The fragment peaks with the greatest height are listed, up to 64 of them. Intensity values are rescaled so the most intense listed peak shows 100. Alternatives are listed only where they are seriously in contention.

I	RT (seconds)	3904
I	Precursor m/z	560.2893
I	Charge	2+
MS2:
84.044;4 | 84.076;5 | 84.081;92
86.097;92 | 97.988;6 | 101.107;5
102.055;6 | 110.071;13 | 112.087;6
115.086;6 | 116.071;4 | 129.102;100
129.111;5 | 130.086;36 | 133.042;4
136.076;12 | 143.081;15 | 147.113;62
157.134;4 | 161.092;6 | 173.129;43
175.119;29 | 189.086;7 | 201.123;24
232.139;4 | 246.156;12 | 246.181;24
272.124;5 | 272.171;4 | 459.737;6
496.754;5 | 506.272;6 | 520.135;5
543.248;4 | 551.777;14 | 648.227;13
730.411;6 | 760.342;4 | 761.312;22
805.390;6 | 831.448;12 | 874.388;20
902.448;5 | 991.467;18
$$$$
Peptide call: KC[Carbamidomethyl]DDEIIVK (99%)
Formula: C47H82N12O17S
Calculated monoisotopic mass: 1118.5642 Da
Precursor error: -0.1 ppm
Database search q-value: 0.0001
Source protein: 5'-3' exoribonuclease 1 (xrn-1, Q9BHK7)
Organism: Caenorhabditis elegans
Observed mass: 1118.564 Da
Stretches of unproven order: D3-E5
Peak assignments: 147.113: y1 +K | 246.181: y2 +V | 831.448: y7 | 991.467: y8 +C[Carbamidomethyl] | 648.227: b5 | 761.312: b6 +I | 874.388: b7 +I | 129.102: y1-H2O | 130.086: y1-NH3 | 101.107: a1 | 551.777: precursor-NH3++ | 520.135: int. C[Carbamidomethyl]DDE | 84.044: imm. E-H2O | 84.081: imm. K-NH3 | 86.097: imm. L/I | 102.055: imm. E | 133.042: imm. C(cam)

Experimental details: Biological source: Caenorhabditis elegans. Sample details: material: whole animals, neuronal proteins labelled by TurboID; genotype: pkc-1(nj3) loss of function; pan-neuronal TurboID; time: young adult; extract: streptavidin-enriched proteins, total peptides. Proteins were proteolysed with trypsin. How were the spectra acquired? On Q Exactive HF, using HCD.